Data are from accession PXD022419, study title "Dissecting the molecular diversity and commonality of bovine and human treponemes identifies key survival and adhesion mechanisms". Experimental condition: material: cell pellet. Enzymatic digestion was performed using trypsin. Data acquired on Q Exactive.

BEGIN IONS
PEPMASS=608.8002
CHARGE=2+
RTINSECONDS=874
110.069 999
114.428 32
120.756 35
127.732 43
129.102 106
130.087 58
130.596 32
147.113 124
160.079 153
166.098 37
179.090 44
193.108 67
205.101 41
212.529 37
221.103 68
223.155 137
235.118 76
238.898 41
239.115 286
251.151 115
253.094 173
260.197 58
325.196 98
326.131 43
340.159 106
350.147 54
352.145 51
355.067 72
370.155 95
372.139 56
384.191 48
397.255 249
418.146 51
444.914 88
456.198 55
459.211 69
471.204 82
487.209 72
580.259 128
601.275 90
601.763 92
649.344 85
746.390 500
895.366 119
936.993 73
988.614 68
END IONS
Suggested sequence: MTHTPHDHLK
Certainty: 99%
Alternative assignments: none in contention
Modified residues: none; Chemical formula: C52H81N17O15S; Monoisotopic mass: 1215.5819 Da; Error: +3.3 ppm; Intensity explained: 68%; Cleavages seen: 6 of 9; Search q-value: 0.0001; Observed mass: 1215.586 Da
Labelled peaks:
147.11: y1
260.20: y2
397.26: y3
649.34: y5
746.39: y6
370.16: b3
471.20: b4
129.10: y1-H2O
130.09: y1-NH3
352.15: b3-H2O
205.10: a2
221.10: internal TH-H2O
223.16: internal HL-CO
235.12: internal PH
239.12: internal TH
251.15: internal HL
253.09: internal HD
340.16: internal THT
350.15: internal PHD
487.21: internal PHDH
110.07: Imm-H